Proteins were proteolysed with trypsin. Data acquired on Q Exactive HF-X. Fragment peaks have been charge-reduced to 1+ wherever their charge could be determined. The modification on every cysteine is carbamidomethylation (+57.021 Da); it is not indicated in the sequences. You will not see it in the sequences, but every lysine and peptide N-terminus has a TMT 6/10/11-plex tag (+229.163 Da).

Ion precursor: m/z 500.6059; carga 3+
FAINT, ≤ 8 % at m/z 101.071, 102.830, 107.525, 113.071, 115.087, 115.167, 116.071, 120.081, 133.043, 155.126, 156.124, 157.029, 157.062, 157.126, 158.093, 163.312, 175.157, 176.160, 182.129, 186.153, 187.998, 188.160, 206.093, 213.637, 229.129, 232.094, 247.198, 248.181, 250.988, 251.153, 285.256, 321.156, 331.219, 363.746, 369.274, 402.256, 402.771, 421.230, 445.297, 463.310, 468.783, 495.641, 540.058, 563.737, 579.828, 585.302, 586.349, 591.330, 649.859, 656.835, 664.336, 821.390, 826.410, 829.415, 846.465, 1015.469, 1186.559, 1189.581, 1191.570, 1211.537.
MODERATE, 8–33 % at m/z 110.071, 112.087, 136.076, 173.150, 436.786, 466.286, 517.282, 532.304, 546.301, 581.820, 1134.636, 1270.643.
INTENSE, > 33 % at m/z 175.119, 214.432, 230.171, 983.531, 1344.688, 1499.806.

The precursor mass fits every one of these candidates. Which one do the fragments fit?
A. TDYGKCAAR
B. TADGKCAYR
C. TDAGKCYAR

TADGKCAYR, option B. Match counts for b and y ions: 3 for A, 9 for B and 7 for C.

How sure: 99%
Assignments:
1499.806 → prec
230.171 → intact tag
175.119 → y(1)
983.531 → y(6)
546.301 → b(6)^2
466.286 → b(5)^2
136.076 → immonium Y
517.282 → b(3)
112.087 → immonium R-NH3
581.820 → b(7)^2
158.093 → y(1)-NH3
402.256 → b(2)
133.043 → immonium C(cam)
585.302 → y(8)^2
331.219 → b(1)
321.156 → y(2)-NH3